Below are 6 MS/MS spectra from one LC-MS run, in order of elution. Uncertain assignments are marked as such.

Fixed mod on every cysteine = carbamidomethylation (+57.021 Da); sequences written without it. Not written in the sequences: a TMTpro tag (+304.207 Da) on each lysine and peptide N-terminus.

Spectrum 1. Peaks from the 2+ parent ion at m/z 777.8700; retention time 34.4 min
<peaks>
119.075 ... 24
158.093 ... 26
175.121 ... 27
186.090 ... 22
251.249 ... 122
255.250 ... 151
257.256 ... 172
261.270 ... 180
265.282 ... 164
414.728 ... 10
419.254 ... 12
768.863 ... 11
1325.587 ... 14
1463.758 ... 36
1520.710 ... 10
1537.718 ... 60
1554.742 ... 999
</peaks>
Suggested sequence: NAGQTCVCANR
How sure: tentative
Peak annotations:
175.121,y1
419.254,b1
158.093,y1-NH3
768.863,precursor-H2O^2
1554.742,precursor

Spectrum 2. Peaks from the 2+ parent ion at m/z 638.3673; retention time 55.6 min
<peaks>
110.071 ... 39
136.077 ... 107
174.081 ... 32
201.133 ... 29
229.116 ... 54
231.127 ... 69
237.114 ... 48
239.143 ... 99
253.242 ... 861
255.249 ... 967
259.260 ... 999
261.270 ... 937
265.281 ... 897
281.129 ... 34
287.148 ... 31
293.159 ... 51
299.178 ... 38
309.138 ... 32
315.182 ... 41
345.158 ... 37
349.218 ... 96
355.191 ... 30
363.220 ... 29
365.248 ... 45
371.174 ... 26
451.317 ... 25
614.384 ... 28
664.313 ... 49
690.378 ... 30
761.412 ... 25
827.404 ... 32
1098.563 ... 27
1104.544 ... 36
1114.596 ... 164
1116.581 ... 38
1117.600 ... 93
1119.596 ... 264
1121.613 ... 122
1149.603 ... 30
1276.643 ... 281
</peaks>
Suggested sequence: EQQALQVR
How sure: fair
Next best: EAQQLVQR, speculative
More than one peptide fits the precursor and some of the fragments.
Peak annotations (first sequence):
690.378,b3
761.412,b4

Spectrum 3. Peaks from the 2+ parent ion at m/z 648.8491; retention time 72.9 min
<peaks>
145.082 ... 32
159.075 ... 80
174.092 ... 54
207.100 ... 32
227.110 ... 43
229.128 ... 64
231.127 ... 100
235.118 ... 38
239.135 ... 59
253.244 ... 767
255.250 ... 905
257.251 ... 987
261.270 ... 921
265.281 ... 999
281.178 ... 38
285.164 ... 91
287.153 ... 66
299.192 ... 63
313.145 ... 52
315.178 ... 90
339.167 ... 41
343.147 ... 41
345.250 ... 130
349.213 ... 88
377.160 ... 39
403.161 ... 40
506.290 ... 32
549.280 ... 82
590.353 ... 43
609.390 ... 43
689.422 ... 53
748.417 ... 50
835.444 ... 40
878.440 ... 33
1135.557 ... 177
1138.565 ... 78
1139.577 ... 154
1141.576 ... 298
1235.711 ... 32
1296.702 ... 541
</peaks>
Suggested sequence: NSLESMGVR
How sure: good
Calculated monoisotopic mass: 1295.6828 Da; Mass error: +0.6 ppm; Share of listed intensity explained: 3%
Peak annotations:
549.280,y5
878.440,y8
506.290,b2
748.417,b4
835.444,b5

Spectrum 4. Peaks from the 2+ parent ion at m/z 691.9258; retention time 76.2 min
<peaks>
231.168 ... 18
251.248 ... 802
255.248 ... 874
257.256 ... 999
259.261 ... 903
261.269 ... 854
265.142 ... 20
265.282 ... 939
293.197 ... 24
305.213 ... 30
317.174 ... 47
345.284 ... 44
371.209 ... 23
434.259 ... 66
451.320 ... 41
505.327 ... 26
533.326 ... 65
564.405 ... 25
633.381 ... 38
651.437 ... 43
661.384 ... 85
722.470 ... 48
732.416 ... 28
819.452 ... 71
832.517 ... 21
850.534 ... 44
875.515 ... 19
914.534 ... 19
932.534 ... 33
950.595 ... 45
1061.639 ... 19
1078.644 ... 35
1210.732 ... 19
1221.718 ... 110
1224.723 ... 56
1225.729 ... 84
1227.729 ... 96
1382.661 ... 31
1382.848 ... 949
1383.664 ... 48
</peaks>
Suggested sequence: EVQASLK
How sure: good
Calculated monoisotopic mass: 1381.8426 Da; Mass error: -4.0 ppm; Share of listed intensity explained: 21%
Peak annotations:
451.320,y1
564.405,y2
651.437,y3
722.470,y4
850.534,y5
434.259,b1
533.326,b2
661.384,b3
732.416,b4
819.452,b5
932.534,b6
832.517,y5-H2O
914.534,b6-H2O
505.327,a2
1382.848,precursor
305.213,tag ion

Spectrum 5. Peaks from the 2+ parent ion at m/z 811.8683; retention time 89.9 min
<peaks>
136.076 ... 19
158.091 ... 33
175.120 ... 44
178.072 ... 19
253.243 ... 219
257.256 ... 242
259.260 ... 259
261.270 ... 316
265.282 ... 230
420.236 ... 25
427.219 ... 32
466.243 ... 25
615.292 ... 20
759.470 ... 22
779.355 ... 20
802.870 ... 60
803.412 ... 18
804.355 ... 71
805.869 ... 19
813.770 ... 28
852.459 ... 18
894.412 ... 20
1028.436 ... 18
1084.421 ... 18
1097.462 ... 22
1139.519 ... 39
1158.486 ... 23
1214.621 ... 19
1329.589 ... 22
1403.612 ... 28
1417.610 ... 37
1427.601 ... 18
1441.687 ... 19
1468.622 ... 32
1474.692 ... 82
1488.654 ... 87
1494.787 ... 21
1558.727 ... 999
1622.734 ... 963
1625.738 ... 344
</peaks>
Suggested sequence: DCMLGM[+15.9949]EFSGR
How sure: tentative
Next best: DCM[+15.9949]LGMEFSGR, speculative
The peaks do not settle the modification site.
Peak annotations (first sequence):
175.120,y1
466.243,y4
420.236,b1
1028.436,b6
158.091,y1-NH3
894.412,y8-H2O
802.870,precursor-H2O^2
1622.734,precursor

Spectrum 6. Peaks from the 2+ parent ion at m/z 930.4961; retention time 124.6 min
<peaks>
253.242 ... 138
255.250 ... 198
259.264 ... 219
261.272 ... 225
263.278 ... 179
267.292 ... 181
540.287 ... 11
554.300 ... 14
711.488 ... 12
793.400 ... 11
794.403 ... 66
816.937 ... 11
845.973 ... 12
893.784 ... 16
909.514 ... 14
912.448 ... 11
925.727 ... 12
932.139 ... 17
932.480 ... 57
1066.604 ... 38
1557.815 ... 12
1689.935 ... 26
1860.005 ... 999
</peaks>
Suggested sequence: TICDPEEFLK
How sure: tentative
Peak annotations:
1066.604,y6
794.403,b4
1860.005,precursor

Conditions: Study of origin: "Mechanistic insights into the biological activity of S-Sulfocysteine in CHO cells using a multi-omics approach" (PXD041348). Species: Cricetulus griseus. Recorded for this sample: run type: fraction series; strain: CHO-K1 GS; material: cells; extract: tryptic peptides, high pH reversed-phase fraction; fraction: fraction 2. Protein digestion was performed with trypsin. The instrument used was timsTOF Pro.